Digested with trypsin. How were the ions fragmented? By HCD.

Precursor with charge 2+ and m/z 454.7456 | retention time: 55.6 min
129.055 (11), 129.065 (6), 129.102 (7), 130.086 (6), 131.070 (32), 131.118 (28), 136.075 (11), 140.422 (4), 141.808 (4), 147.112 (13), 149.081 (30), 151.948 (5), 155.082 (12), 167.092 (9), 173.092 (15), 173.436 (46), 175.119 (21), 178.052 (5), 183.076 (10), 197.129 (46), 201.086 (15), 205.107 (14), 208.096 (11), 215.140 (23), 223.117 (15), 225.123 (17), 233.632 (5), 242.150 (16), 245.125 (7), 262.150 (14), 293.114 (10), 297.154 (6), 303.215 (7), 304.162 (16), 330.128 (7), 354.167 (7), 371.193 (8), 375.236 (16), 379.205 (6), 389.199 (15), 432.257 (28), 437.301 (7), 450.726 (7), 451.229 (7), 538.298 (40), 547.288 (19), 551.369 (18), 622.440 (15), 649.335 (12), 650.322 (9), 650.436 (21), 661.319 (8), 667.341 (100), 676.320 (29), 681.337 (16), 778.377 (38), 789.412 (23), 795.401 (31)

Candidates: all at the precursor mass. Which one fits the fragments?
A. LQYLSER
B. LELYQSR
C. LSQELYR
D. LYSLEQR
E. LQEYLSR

LQEYLSR, candidate E.

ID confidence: 0.99
Fragment annotation: [(136.08, "imm Y"), (175.12, "y1"), (225.12, "b2-NH3"), (242.15, "b2"), (245.13, "y2-NH3"), (262.15, "y2"), (354.17, "b3-NH3"), (371.19, "b3"), (375.24, "y3"), (389.20, "y6-H2O++"), (538.30, "y4"), (649.34, "y5-H2O"), (667.34, "y5"), (778.38, "y6-NH3"), (795.40, "y6")]